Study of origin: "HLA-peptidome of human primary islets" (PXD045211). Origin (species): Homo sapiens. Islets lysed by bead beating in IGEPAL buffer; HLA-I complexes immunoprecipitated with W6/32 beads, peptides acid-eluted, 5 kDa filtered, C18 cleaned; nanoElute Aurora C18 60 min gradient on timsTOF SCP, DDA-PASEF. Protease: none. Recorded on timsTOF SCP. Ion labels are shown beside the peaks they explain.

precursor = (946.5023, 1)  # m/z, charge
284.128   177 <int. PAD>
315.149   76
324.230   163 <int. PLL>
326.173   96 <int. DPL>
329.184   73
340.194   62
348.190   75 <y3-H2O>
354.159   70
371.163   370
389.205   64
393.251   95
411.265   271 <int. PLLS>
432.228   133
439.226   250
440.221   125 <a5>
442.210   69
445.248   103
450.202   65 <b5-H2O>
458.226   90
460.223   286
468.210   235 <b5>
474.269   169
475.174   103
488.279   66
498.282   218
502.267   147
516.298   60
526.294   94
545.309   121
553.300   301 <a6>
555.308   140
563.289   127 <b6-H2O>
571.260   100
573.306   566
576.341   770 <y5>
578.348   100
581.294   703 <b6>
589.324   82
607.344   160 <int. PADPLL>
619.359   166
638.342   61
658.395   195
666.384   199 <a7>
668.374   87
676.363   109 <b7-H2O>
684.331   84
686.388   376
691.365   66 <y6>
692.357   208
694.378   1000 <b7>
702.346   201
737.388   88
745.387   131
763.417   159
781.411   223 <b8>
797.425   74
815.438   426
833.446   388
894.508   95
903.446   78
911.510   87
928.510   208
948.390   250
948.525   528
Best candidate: SPADPLLSF, confident
Mods: none; Elemental formula: C44H67N9O14; Theoretical neutral mass: 945.4807 Da; Error: +15.1 ppm; Intensity explained: 39%; From protein: Cdc42 effector protein 5 (CDC42EP5, Q6NZY7); Residues: 83-91; Species: Homo sapiens; Observed mass: 945.495 Da; Order not shown by the fragments: S1-A3